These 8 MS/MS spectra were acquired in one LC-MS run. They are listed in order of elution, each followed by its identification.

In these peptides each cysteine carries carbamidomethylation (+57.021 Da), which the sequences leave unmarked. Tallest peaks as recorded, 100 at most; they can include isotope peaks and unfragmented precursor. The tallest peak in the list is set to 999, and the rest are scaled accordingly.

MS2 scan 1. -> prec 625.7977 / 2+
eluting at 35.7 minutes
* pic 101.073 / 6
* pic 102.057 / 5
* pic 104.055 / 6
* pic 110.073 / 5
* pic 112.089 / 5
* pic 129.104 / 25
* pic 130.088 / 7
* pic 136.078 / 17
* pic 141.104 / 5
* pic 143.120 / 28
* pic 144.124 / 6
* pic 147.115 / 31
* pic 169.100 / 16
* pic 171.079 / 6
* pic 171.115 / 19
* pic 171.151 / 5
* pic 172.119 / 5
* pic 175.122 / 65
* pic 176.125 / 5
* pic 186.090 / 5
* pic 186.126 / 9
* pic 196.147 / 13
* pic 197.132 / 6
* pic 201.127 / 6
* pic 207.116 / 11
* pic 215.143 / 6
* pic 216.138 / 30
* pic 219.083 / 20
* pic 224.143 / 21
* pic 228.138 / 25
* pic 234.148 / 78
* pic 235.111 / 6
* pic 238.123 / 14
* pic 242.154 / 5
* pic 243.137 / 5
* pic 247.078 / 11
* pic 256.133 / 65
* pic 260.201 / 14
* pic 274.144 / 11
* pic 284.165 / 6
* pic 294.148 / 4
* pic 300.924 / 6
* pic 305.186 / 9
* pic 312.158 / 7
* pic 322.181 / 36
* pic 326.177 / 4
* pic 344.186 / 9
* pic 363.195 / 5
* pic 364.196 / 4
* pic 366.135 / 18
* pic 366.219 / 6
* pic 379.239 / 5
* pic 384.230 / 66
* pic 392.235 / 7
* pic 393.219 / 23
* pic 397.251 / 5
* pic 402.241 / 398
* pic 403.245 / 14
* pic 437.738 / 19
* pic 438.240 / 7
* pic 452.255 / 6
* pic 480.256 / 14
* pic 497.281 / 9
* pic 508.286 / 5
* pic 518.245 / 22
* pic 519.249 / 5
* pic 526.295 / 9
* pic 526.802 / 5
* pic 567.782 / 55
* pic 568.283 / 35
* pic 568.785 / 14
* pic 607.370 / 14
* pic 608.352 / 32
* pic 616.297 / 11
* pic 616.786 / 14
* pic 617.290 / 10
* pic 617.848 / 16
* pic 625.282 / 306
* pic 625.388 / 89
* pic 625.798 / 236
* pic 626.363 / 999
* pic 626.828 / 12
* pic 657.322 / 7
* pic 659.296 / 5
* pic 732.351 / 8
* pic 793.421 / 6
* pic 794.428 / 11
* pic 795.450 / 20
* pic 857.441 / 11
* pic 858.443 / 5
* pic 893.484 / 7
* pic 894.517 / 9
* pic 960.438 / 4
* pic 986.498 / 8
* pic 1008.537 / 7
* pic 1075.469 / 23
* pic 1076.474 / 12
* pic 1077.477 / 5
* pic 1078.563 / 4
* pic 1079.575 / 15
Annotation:
y(1) +R 175.122
y(4) +PMD 518.245
y(7) 2+ +SIR 437.738
y(9) 2+ +ME 567.782
b(2) +DM 247.078
b(6) 732.351
b(8) +PM 960.438
b(9) +D 1075.469
y(5)-NH3 657.322
y(7)-NH3 857.441
a(2) 219.083
parent-NH3 2+ 616.786
immonium E 102.057
immonium M 104.055
immonium R-NH3 112.089
y(1) M+1 176.125
y(7) 2+ M+1 438.240
y(4) M+1 519.249
y(9) 2+ M+1 568.283
y(9) 2+ M+2 568.785
parent-NH3 2+ M+1 617.290
y(7)-NH3 M+1 858.443
b(9) M+1 1076.474
b(9) M+2 1077.477
Leading candidate: DMESIRPMDR at M+1 [99%]
Bond coverage: 6 of 9
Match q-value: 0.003
Residues whose order the peaks leave open: S4-R6, P7-M8

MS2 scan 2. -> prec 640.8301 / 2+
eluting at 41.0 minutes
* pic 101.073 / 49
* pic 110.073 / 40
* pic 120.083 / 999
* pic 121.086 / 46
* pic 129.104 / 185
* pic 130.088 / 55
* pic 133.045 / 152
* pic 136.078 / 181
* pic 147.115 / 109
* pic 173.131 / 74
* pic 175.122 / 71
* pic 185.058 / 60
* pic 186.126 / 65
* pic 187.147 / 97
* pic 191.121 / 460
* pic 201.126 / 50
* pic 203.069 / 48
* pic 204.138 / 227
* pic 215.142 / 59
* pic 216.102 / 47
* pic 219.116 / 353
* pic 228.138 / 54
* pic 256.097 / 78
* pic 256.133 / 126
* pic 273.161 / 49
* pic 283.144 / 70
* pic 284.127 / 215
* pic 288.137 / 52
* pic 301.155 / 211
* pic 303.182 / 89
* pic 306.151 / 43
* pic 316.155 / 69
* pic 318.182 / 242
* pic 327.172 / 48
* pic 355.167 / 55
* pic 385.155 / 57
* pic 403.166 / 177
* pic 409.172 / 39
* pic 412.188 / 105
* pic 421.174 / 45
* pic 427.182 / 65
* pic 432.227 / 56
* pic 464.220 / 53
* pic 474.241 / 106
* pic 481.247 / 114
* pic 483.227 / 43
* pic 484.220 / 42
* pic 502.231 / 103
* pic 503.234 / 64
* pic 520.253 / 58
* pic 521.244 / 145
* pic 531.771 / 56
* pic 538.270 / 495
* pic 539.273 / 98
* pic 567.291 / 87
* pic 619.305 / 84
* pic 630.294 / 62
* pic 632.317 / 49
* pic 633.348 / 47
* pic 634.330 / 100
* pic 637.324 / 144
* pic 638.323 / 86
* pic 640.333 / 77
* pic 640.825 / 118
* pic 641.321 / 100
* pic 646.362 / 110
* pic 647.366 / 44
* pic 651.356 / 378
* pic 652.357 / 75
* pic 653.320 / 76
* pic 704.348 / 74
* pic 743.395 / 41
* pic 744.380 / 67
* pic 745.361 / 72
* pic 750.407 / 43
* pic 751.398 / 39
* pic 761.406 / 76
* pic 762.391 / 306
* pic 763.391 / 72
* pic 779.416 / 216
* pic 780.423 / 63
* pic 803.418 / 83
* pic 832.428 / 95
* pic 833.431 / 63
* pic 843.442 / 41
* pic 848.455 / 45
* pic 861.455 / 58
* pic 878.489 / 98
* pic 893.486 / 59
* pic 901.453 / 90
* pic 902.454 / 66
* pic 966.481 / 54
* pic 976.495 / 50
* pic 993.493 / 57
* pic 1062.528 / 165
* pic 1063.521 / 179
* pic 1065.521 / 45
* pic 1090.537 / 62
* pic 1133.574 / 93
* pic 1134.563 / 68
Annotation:
y(1) +K 147.115
y(2) +G 204.138
y(3) +N 318.182
y(4) +Y 481.247
y(5) +G 538.270
y(6) +L 651.356
y(7) +Q 779.416
y(8) +V 878.489
y(10) +SD[Dehydrated] 1062.528
y(10) 2+ 531.771
y(11) +A 1133.574
y(11) 2+ 567.291
b(2) +FA 219.116
b(3) +S 306.151
b(4) +D[Dehydrated] 403.166
b(5) +V 502.231
b(6) +Q 630.294
y(1)-H2O 129.104
y(1)-NH3 130.088
y(2)-H2O 186.126
y(3)-NH3 301.155
y(4)-NH3 464.220
y(5)-NH3 521.244
y(6)-NH3 634.330
y(7)-NH3 762.391
y(8)-NH3 861.455
b(3)-H2O 288.137
b(4)-H2O 385.155
a(2) 191.121
a(5) 474.241
parent-NH3 2+ 632.317
parent 2+ 640.825
int SD[Dehydrated] 185.058
int VQ 228.138
int ASD[Dehydrated] 256.097
int SD[Dehydrated]V 284.127
int ASD[Dehydrated]V 355.167
int SD[Dehydrated]VQ 412.188
immonium Q 101.073
immonium F 120.083
immonium Y 136.078
immonium F M+1 121.086
b(5) M+1 503.234
y(5) M+1 539.273
parent 2+ M+1 641.321
y(6) M+1 652.357
y(7)-NH3 M+1 763.391
y(7) M+1 780.423
Leading candidate: FASD[Dehydrated]VQLGYNGK [85%]; else FAS[Dehydrated]DVQLGYNGK [5%]
These differ only in where the modification sits.
Bond coverage: 11 of 11
Residues whose order the peaks leave open: none

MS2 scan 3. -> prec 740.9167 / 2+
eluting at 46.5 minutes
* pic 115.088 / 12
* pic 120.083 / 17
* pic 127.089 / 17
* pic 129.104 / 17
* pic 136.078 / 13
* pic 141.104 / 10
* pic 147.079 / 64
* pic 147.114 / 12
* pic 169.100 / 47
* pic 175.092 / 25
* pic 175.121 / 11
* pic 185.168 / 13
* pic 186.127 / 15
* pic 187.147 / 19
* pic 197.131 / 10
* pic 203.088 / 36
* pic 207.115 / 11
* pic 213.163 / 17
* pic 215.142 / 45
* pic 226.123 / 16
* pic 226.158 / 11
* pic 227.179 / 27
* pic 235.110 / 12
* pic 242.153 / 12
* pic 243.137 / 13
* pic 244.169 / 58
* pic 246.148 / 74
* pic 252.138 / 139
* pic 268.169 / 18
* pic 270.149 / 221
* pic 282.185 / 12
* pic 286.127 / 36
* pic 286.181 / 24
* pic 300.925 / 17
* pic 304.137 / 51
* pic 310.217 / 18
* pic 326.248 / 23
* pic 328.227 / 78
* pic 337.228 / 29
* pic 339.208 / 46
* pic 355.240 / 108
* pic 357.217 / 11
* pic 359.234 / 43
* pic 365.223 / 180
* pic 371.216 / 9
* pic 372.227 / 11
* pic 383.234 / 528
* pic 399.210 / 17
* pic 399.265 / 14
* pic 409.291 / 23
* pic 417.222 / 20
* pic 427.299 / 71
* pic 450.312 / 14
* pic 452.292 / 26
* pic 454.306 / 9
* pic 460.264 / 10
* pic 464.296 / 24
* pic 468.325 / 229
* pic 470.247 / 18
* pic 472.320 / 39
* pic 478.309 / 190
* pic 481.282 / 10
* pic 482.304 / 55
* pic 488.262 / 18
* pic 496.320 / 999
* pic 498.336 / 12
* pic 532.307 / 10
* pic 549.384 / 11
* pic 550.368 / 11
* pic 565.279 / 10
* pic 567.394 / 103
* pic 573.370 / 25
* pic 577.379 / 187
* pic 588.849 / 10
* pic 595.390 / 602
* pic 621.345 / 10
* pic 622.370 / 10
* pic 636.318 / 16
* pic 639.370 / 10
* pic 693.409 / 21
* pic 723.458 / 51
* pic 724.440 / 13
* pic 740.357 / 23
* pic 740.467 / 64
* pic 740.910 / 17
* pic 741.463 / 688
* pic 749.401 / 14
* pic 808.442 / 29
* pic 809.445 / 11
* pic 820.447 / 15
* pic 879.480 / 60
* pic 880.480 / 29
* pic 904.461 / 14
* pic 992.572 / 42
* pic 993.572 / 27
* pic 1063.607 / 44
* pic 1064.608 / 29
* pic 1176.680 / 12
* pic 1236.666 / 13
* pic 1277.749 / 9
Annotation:
y(1) +K 147.114
y(2) +P 244.169
y(3) +Q 372.227
y(5) +HL 622.370
y(6) +A 693.409
y(7) +D 808.442
y(8) +A 879.480
y(9) +L 992.572
y(10) +A 1063.607
y(10) 2+ 532.307
y(11) +L 1176.680
y(11) 2+ 588.849
y(12) +T 1277.749
y(12) 2+ 639.370
b(2) +AM 203.088
b(3) +T 304.137
b(4) +L 417.222
b(5) +A 488.262
b(12) 1236.666
y(1)-H2O 129.104
y(2)-H2O 226.158
b(3)-H2O 286.127
b(4)-H2O 399.210
b(5)-H2O 470.247
a(2) 175.092
a(5) 460.264
y(7) M+1 809.445
y(8) M+1 880.480
y(9) M+1 993.572
y(10) M+1 1064.608
Leading candidate: AMTLALADAHLQPK at M+1 [90%]
Bond coverage: 11 of 13
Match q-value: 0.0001
Residues whose order the peaks leave open: A1-M2, H10-L11

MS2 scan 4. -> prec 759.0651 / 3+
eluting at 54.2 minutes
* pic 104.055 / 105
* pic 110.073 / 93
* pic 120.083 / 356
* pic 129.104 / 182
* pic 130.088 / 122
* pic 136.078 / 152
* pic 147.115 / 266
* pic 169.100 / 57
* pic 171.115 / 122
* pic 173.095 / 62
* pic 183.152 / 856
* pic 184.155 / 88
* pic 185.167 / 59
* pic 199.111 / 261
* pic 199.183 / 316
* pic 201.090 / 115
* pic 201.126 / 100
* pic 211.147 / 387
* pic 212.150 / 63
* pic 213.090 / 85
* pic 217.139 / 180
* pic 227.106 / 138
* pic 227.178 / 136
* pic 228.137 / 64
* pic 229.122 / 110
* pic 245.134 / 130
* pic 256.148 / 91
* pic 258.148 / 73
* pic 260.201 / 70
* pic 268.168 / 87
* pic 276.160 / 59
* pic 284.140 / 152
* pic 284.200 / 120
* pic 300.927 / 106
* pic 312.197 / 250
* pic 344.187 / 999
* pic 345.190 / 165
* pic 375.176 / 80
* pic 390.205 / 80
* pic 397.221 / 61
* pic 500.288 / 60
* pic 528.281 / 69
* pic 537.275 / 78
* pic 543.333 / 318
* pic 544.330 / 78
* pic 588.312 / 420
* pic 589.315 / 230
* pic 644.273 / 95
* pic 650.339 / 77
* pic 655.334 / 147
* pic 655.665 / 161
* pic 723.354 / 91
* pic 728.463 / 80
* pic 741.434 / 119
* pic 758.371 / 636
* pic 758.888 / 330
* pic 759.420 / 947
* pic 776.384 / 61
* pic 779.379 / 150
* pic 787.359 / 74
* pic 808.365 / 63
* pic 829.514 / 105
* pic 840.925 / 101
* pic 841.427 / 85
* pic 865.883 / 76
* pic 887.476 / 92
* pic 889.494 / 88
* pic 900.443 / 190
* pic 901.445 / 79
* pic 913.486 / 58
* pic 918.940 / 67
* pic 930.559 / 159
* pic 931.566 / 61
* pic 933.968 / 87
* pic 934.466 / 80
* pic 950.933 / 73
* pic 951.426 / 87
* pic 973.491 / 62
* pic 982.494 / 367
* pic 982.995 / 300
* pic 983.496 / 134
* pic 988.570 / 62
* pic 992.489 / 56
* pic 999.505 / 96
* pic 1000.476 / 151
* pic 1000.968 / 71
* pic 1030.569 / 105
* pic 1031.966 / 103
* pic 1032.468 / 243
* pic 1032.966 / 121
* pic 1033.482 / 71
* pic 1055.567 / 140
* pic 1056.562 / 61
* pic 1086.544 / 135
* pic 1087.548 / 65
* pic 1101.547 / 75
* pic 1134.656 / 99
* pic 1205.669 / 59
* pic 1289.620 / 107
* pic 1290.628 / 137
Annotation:
y(1) +K 147.115
y(2) +L 260.201
y(4) +PW 543.333
y(6) +GK 728.463
y(7) +T 829.514
y(8) +T 930.559
y(10) +GF 1134.656
y(11) +A 1205.669
y(16) 2+ 840.925
y(17) 2+ +W 933.968
y(18) 2+ +P 982.494
y(18) 3+ 655.334
b(2) +TP 199.111
b(3) +I 312.197
y(1)-H2O 129.104
y(1)-NH3 130.088
y(18)-H2O 2+ 973.491
a(2) 171.115
a(3) 284.200
int PWSSAD 644.273
immonium F 120.083
y(18) 3+ M+1 655.665
y(16) 2+ M+1 841.427
y(8) M+1 931.566
y(17) 2+ M+1 934.466
y(18) 2+ M+1 982.995
y(18) 2+ M+2 983.496
Leading candidate: TPIPWSSADN[Deamidated]AGFTTGKPWLK [90%]
Bond coverage: 12 of 20
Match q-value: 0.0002
Residues whose order the peaks leave open: T1-P2, S6-N10, G12-F13, G16-K17, P18-W19

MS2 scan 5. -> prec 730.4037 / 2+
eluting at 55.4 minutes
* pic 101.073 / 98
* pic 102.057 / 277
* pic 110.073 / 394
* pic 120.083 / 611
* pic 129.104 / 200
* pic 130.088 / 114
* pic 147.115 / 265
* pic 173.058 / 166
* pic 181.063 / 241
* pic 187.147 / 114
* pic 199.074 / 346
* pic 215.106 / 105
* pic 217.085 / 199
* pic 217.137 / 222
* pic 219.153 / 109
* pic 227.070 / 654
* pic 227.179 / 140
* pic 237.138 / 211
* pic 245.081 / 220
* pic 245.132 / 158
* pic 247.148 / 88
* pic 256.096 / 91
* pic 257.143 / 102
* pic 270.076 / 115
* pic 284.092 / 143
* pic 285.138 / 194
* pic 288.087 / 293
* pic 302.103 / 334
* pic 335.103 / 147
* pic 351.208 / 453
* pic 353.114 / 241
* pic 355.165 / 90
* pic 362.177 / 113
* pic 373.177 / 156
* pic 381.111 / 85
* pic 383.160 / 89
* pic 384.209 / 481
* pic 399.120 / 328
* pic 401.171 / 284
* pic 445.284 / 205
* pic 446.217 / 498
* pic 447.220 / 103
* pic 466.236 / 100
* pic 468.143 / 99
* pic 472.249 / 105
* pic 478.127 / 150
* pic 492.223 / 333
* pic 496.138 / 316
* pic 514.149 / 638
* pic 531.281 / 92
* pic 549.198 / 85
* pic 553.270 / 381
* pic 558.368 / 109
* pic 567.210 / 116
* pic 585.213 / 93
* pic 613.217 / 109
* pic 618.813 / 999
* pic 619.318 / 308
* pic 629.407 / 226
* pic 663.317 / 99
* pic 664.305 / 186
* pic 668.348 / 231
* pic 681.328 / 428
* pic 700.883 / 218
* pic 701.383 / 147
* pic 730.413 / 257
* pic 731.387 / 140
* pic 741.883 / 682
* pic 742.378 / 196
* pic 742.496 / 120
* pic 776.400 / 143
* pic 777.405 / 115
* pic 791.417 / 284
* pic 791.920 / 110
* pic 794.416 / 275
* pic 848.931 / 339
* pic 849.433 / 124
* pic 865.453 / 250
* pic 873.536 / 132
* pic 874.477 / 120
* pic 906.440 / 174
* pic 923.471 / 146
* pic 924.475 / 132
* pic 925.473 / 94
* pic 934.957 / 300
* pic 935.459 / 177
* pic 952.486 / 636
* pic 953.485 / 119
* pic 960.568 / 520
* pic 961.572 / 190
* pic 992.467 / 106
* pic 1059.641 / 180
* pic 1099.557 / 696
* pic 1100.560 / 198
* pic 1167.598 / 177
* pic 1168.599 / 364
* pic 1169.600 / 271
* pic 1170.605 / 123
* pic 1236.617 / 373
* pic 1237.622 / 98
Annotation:
y(1) +K 147.115
y(5) 445.284
y(6) +I 558.368
y(7) +A 629.407
y(8) +I 742.496
y(9) +M 873.536
y(10) +S 960.568
y(11) +V 1059.641
b(2) +VN[Deamidated] 215.106
b(4) +GE 401.171
y(1)-H2O 129.104
y(1)-NH3 130.088
b(4)-H2O 383.160
a(4) 373.177
immonium E 102.057
y(10) M+1 961.572
Leading candidate: VN[Deamidated]GEVSMIAIGAGLK [90%]
Bond coverage: 9 of 14
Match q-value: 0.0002
Residues whose order the peaks leave open: V1-N2, G3-E4, G11-L14

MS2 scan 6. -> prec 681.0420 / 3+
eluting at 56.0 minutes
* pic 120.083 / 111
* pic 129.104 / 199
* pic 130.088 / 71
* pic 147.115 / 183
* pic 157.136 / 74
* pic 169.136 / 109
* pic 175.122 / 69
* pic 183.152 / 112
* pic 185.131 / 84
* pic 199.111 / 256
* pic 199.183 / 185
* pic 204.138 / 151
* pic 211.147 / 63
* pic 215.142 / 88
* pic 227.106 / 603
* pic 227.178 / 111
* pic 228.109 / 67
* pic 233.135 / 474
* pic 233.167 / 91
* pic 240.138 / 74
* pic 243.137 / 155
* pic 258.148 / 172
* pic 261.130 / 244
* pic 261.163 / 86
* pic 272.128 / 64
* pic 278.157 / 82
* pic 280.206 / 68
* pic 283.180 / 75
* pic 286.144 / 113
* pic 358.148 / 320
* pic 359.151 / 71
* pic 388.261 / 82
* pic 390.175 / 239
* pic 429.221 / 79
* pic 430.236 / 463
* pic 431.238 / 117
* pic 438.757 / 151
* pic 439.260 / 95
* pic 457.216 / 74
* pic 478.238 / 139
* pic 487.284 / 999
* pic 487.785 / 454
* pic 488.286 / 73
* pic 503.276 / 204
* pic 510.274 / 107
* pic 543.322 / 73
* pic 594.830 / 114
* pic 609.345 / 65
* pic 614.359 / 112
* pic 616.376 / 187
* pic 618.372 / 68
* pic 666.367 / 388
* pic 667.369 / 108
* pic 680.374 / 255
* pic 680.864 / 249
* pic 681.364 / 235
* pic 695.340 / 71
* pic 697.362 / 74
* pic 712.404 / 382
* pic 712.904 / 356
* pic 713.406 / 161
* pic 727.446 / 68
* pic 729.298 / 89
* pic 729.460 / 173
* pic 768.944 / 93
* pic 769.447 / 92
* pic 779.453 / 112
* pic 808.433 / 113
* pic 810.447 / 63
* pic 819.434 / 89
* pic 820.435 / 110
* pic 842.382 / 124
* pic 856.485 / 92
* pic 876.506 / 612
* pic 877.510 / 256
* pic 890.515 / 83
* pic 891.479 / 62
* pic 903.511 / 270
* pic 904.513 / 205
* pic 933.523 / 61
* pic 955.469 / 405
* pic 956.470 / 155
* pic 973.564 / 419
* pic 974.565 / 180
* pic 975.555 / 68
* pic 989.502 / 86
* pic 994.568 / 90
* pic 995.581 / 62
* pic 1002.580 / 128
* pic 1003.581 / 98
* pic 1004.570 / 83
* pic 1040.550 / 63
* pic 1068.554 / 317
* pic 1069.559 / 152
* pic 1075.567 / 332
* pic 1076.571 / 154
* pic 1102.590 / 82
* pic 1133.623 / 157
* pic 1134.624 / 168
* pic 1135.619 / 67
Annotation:
y(1) +R 175.122
y(4) +YAT 510.274
y(5) +V 609.345
y(6) +G 666.367
y(7) +I 779.453
y(8) +P 876.506
y(8) 2+ 438.757
y(9) +P 973.564
y(9) 2+ 487.284
b(2) +IL 227.178
b(6) 695.340
b(7) +L 808.433
b(8) +M[Oxidation] 955.469
b(8) 2+ 478.238
b(9) +L 1068.554
a(2) 199.183
y(8) 2+ M+1 439.260
y(9) 2+ M+1 487.785
y(9) 2+ M+2 488.286
y(6) M+1 667.369
y(8) M+1 877.510
b(8) M+1 956.470
y(9) M+1 974.565
b(9) M+1 1069.559
Leading candidate: ILTDHDLM[Oxidation]LPPIGVYATR [99%]
Bond coverage: 11 of 17
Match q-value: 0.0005
Residues whose order the peaks leave open: T3-D6, Y15-T17

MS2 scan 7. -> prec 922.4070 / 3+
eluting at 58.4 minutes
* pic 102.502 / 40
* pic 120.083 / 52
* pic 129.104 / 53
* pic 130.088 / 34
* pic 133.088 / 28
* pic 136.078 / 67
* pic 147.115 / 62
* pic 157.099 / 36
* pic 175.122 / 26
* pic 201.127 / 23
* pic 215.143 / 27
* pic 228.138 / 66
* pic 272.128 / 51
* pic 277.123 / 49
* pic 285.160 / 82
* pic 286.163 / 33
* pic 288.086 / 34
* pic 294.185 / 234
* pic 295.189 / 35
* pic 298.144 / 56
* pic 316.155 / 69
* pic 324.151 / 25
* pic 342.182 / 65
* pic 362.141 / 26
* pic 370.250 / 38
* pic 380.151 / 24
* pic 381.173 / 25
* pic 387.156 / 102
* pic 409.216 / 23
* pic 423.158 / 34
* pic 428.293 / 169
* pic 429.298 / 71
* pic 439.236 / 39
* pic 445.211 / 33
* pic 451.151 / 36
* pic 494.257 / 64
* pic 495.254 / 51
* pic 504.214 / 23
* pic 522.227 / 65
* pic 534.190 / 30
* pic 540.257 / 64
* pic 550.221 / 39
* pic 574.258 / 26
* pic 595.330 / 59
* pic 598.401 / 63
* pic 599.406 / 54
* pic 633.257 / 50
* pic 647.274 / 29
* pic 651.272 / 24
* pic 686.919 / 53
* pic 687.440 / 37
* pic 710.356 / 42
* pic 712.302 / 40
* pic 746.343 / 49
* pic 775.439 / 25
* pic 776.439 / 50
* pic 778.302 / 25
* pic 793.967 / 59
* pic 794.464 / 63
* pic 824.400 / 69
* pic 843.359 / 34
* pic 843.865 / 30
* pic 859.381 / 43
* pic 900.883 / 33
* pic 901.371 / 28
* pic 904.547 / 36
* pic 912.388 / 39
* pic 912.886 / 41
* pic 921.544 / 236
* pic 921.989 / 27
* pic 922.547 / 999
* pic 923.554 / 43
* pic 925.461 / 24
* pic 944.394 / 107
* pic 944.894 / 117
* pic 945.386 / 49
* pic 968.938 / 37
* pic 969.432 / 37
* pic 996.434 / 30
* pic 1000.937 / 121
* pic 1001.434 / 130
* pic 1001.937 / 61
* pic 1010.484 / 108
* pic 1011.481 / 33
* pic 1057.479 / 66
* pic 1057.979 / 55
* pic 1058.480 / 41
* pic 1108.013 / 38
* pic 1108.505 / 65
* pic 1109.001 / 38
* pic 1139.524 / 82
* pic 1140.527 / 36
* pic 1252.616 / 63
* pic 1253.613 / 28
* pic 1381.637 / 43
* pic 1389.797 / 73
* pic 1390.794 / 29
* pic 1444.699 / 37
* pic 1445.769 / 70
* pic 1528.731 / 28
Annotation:
y(1) +K 147.115
y(2) +F 294.185
y(3) +D 409.216
y(4) +M 540.257
y(6) +GD 712.302
y(7) +F 859.381
y(8) +H 996.434
y(14) 2+ 843.359
y(15) 2+ +D 900.883
y(16) 2+ +S 944.394
y(17) 2+ +L 1000.937
y(18) 2+ +I 1057.479
y(19) 2+ +T 1108.013
b(2) +VG 157.099
b(3) +D 272.128
b(4) +D 387.156
b(5) +Y 550.221
b(6) +T 651.272
y(1)-NH3 130.088
y(13)-NH3 2+ 778.302
y(16)-CH4SO 2+ 912.388
y(17)-CH4SO 2+ 968.938
b(6)-H2O 633.257
b(7)-H2O 746.343
a(2) 129.104
a(5) 522.227
int GDD 288.086
int LSD-H2O 298.144
int LSD 316.155
int DYT-H2O 362.141
int DYT 380.151
int GDDY 451.151
immonium F 120.083
immonium Y 136.078
y(2) M+1 295.189
y(14) 2+ M+1 843.865
y(16)-CH4SO 2+ M+1 912.886
y(16) 2+ M+1 944.894
y(17)-CH4SO 2+ M+1 969.432
y(17) 2+ M+1 1001.434
y(17) 2+ M+2 1001.937
y(18) 2+ M+1 1057.979
y(18) 2+ M+2 1058.480
y(19) 2+ M+1 1108.505
y(19) 2+ M+2 1109.001
Leading candidate: VGDDYTILSDIQGM[Oxidation]EDHFGDMDFK at M+1 [99%]
Bond coverage: 16 of 23
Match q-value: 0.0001
Residues whose order the peaks leave open: V1-G2, I11-D16, G19-D20

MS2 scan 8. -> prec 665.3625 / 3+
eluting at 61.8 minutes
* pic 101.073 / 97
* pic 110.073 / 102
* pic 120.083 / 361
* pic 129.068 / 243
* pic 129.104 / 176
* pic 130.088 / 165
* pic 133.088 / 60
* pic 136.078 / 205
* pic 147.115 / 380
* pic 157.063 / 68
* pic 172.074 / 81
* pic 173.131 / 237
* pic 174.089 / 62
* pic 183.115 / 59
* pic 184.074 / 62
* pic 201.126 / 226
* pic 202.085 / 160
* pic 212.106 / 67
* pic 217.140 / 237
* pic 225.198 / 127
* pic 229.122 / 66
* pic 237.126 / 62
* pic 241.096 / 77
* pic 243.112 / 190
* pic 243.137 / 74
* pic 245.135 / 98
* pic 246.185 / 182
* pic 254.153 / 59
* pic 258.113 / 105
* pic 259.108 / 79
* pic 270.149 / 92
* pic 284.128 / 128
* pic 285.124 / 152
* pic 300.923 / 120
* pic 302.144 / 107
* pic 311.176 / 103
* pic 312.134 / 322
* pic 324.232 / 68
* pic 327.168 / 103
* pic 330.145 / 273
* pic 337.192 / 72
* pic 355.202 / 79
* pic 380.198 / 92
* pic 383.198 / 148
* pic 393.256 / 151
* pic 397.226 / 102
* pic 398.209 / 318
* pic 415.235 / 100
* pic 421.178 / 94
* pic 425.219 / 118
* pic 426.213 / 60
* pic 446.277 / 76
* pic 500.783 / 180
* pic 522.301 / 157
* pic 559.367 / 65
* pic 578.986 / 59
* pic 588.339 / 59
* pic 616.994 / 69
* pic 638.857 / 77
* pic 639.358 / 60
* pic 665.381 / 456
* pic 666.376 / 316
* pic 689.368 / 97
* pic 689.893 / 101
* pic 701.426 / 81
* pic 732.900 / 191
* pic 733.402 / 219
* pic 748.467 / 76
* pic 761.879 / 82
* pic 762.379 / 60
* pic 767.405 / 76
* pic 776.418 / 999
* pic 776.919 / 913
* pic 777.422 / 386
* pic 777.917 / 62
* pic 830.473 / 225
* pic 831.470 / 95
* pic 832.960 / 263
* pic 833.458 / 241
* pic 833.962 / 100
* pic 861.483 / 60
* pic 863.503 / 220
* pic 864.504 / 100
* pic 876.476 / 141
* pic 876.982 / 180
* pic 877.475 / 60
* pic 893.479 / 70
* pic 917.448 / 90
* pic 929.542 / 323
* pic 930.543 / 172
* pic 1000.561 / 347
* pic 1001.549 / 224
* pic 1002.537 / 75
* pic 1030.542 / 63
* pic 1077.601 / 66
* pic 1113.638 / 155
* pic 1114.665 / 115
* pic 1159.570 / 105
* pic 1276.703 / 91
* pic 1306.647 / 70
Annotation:
y(1) +K 147.115
y(2) +V 246.185
y(3) +F 393.256
y(4) +E 522.301
y(6) +LI 748.467
y(7) +D 863.503
y(8) +H 1000.561
y(8) 2+ 500.783
y(9) +L 1113.638
y(10) +Y 1276.703
y(10) 2+ 638.857
y(12) 2+ +ST 732.900
y(13) 2+ +S 776.418
y(14) 2+ +I 832.960
y(15) 2+ +S 876.476
b(2) +AG 129.068
b(3) +N 243.112
b(4) +S 330.145
y(1)-H2O 129.104
y(1)-NH3 130.088
y(13)-H2O 2+ 767.405
b(4)-H2O 312.134
b(5)-H2O 425.219
a(2) 101.073
int GN 172.074
int SI-CO 173.131
int NS-CO 174.089
int SI-H2O 183.115
int NS-H2O 184.074
int SI 201.126
int NS 202.085
int DL 229.122
int GNS-H2O 241.096
int IE 243.137
int GNS 259.108
immonium H 110.073
immonium F 120.083
immonium Y 136.078
y(10) 2+ M+1 639.358
y(12) 2+ M+1 733.402
y(13) 2+ M+1 776.919
y(13) 2+ M+2 777.422
y(13) 2+ M+3 777.917
y(14) 2+ M+1 833.458
y(14) 2+ M+2 833.962
y(7) M+1 864.504
y(15) 2+ M+1 876.982
Leading candidate: AGNSISSTYLHDLIEFVK [90%]
Bond coverage: 14 of 17
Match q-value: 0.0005
Residues whose order the peaks leave open: A1-G2, S7-T8

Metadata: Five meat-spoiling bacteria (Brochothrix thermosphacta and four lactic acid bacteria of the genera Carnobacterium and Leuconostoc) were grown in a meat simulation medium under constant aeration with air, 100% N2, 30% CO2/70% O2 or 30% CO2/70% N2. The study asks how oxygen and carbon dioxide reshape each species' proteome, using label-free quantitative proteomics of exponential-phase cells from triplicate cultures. Experimental condition: material: bacterial cells; medium: meat simulation medium; time: exponential growth phase. The sample was digested using trypsin. MS2 spectra: HCD, acquired on Q Exactive HF-X.